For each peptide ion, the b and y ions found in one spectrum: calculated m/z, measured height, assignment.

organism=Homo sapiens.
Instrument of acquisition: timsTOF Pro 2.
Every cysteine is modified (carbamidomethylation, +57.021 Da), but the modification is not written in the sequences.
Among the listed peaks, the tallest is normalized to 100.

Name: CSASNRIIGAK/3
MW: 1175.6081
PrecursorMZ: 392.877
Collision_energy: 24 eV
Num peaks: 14
319.107 41 b3
329.224 40 y6^2
386.245 44 y7^2
388.255 13 y4
395.187 37 b7^2
429.761 100 y8^2
465.280 52 y9^2
501.340 30 y5
508.796 68 y10^2
515.759 37 b10^2
657.441 17 y6
676.283 9 b6
858.516 29 y8
959.473 21 b9

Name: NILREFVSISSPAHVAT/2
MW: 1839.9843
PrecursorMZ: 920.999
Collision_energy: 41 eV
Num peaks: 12
427.230 98 y4
595.320 72 y6
626.362 62 b5
682.352 74 y7
769.384 100 y8
872.499 61 b7
882.468 53 y9
959.531 62 b8
1072.615 41 b9
1159.647 61 b10
1246.679 59 b11
1414.769 23 b13

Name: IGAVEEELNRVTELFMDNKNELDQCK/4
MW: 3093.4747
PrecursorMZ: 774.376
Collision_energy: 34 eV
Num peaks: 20
242.150 48 b3
435.202 77 y3
556.291 62 b10^2
574.772 100 y9^2
605.825 67 b11^2
663.313 7 y5
720.870 77 b13^2
728.346 28 b7
771.340 72 y12^2
827.882 77 y13^2
906.399 52 y7
942.927 82 y15^2
955.473 24 b9
992.461 29 y16^2
1184.075 68 y19^2
1210.643 28 b11
1216.592 39 b21^2
1311.690 56 b12
1313.118 50 y21^2
1440.733 37 b13

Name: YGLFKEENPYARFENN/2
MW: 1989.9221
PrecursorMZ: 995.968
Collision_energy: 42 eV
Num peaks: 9
481.245 100 b4
609.340 86 b5
679.316 66 y5
738.382 68 b6
867.425 86 b7
981.468 64 b8
1010.469 38 y8
1124.512 27 y9
1241.584 34 b10

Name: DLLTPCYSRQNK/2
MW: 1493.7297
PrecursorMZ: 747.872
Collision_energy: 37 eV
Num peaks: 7
443.250 75 b4
545.315 53 y4
795.411 45 y6
955.441 94 y7
1052.494 100 y8
1106.530 53 b9
1153.542 34 y9

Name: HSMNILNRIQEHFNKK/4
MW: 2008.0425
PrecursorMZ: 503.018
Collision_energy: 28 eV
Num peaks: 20
225.098 78 b2
337.193 52 y5^2
389.251 53 y3
470.182 48 b4
483.751 76 b8^2
536.319 38 y4
540.293 57 b9^2
583.266 42 b5
604.322 80 b10^2
657.357 78 y10^2
668.843 100 b11^2
673.378 67 y5
696.350 25 b6
713.899 73 y11^2
737.373 39 b12^2
770.441 47 y12^2
802.421 32 y6
810.907 15 b13^2
827.463 18 y13^2
1043.563 35 y8

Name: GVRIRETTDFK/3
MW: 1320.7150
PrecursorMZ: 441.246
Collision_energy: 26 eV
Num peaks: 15
291.695 11 b5^2
294.181 12 y2
313.198 7 b3
356.217 9 b6^2
406.741 9 b7^2
426.282 6 b4
448.727 8 y7^2
457.264 12 b8^2
505.269 10 y8^2
514.778 100 b9^2
583.320 11 y9^2
588.312 6 b10^2
611.304 10 y5
913.521 10 b8
1028.548 5 b9

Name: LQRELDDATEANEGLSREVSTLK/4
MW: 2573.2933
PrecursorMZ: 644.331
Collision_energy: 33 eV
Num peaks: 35
361.245 38 y3
398.251 52 b3
435.719 30 b7^2
448.277 19 y4
460.264 31 y8^2
471.238 28 b8^2
516.806 28 y9^2
521.762 54 b9^2
527.294 10 b4
545.317 36 y10^2
586.283 28 b10^2
609.838 48 y11^2
640.378 12 b5
666.859 100 y12^2
676.388 28 y6
702.378 32 y13^2
755.405 19 b6
766.899 93 y14^2
817.423 48 y15^2
828.397 24 b15^2
852.942 3 y16^2
870.432 54 b7
871.913 33 b16^2
919.521 15 y8
941.469 21 b8
967.969 28 y18^2
1024.511 19 y19^2
1032.605 11 y9
1042.516 27 b9
1089.626 15 y10
1214.601 16 b22^2
1218.669 13 y11
1242.596 20 b11
1403.749 3 y13
1655.787 3 b15

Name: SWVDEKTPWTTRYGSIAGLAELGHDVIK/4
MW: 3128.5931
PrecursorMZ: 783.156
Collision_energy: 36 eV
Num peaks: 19
260.197 86 y2
373.187 50 b3
491.272 83 y9^2
611.351 63 y5
617.257 64 b5
668.373 68 y6
668.385 39 y13^2
745.352 24 b6
781.457 95 y7
897.926 100 b15^2
910.499 44 y8
981.536 49 y9
989.987 61 b17^2
1018.497 52 b18^2
1075.039 52 b19^2
1110.558 77 b20^2
1142.608 57 y21^2
1175.079 92 b21^2
1321.700 21 y24^2

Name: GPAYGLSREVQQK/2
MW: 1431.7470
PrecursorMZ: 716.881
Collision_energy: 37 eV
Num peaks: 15
275.171 70 y2
403.230 64 y3
446.203 23 b5
502.298 98 y4
559.287 67 b6
631.341 41 y5
646.320 85 b7
874.474 60 y7
931.463 23 b9
987.558 100 y8
1030.532 90 b10
1044.580 76 y9
1158.590 64 b11
1207.643 84 y10
1278.680 63 y11

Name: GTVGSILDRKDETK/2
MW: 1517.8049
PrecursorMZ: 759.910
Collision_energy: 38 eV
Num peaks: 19
248.160 54 y2
315.166 58 b4
377.203 43 y3
402.198 95 b5
492.230 34 y4
515.282 17 b6
620.325 33 y5
743.393 41 b8
776.426 100 y6
891.453 24 y7
899.495 11 b9
1004.537 31 y8
1027.589 38 b10
1117.621 38 y9
1142.616 19 b11
1204.653 30 y10
1261.675 47 y11
1271.659 54 b12
1372.707 40 b13

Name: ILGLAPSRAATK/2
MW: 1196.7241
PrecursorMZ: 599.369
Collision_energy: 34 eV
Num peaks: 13
227.175 38 b2
284.197 27 b3
397.281 14 b4
468.318 18 b5
633.368 25 y6
652.403 7 b7
730.421 100 y7
801.458 33 y8
914.542 19 y9
950.578 24 b10
971.563 56 y10
1051.626 30 b11
1084.647 24 y11

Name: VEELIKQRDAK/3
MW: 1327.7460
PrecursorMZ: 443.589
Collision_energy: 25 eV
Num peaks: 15
229.118 63 b2
333.177 60 y3
358.161 51 b3
373.219 55 y6^2
429.761 73 y7^2
471.245 57 b4
486.303 76 y8^2
489.278 62 y4
550.825 74 y9^2
556.309 73 b9^2
591.828 100 b10^2
615.346 76 y10^2
617.337 72 y5
745.432 100 y6
858.516 80 y7